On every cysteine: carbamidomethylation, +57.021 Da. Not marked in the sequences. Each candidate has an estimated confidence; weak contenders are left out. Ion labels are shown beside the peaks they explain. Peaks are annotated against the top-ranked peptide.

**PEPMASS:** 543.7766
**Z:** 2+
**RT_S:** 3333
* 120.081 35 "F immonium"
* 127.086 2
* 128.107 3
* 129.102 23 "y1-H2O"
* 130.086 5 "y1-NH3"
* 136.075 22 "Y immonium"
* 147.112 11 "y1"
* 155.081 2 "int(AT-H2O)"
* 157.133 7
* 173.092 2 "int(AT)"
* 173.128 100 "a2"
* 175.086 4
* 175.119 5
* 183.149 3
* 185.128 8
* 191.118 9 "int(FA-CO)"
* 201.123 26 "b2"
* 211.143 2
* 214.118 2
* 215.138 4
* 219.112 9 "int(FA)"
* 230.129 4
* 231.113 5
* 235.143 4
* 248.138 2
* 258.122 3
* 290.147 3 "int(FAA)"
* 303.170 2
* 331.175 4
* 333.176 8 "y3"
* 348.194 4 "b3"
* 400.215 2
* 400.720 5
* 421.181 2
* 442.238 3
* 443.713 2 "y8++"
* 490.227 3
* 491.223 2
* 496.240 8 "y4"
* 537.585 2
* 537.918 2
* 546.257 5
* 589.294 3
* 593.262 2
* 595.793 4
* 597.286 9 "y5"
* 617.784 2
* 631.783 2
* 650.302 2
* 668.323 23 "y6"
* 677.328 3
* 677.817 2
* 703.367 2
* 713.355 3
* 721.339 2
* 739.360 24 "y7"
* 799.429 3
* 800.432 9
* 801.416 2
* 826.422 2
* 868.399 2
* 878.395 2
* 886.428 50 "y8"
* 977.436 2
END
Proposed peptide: SIFAATYGEK
Estimated probability: 0.99
Modified residues: none | Calculated monoisotopic mass: 1085.5393 Da | Matched intensity: 73% | Cleavages seen: 7 of 9 | Protein: (S)-coclaurine N-methyltransferase (AXG93_4461s1590, A0A176WPY3) | Protein positions: 308-317 | Protein's organism: Marchantia polymorpha | Neutral mass: 1085.539 Da

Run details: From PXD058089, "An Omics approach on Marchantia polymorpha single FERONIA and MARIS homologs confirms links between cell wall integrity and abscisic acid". Sample species: Marchantia polymorpha. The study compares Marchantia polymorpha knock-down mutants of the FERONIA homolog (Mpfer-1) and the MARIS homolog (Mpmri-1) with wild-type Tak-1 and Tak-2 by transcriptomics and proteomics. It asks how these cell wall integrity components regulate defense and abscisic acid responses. Conditions of this sample: run type: fraction series; material: thallus with rhizoids; pooled conditions: Tak-1, Tak-2, Mpfer-1, Mpmri-1; extract: strong cation exchange fractionation; fraction: SCX fraction 8. For digestion, trypsin was used. The instrument was Q Exactive Plus, and the fragmentation method was HCD.